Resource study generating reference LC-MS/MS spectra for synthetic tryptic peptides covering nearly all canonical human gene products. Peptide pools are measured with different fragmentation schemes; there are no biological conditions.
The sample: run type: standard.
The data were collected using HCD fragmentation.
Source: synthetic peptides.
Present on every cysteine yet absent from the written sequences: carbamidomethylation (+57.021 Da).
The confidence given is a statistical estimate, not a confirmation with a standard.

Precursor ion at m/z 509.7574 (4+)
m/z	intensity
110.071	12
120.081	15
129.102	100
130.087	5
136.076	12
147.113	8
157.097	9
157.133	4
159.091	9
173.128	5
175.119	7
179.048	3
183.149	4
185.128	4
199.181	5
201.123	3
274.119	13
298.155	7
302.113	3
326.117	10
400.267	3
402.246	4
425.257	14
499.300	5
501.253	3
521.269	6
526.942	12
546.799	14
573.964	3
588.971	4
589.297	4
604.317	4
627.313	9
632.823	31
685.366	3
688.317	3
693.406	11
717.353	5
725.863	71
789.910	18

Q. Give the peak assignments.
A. 175.119 = y1 +R, 402.246 = y4 +GLG, 499.300 = y5 +P, 693.406 = y7 +PP, 425.257 = y8++ +R, 546.799 = y10++ +QD, 604.317 = y11++ +D, 632.823 = y12++ +G, 725.863 = y13++ +W, 789.910 = y14++ +K, 526.942 = y14+++, 588.971 = y15+++ +W, 627.313 = y16+++ +D, 157.097 = b2 +GV, 717.353 = y13-NH3++, 129.102 = a2, 274.119 = internal DW-CO, 302.113 = internal DW, 159.091 = imm(W)

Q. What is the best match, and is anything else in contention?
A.
  GVDWKWGDQDRPPPGLGR (prob. 99%)

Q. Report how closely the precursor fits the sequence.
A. The m/z calculates to 509.7579, so the error is -0.9 ppm.

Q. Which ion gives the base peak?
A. Ion: a2. m/z: 129.102. Corresponds to the first 2 residues (GV), charge 1+, minus CO.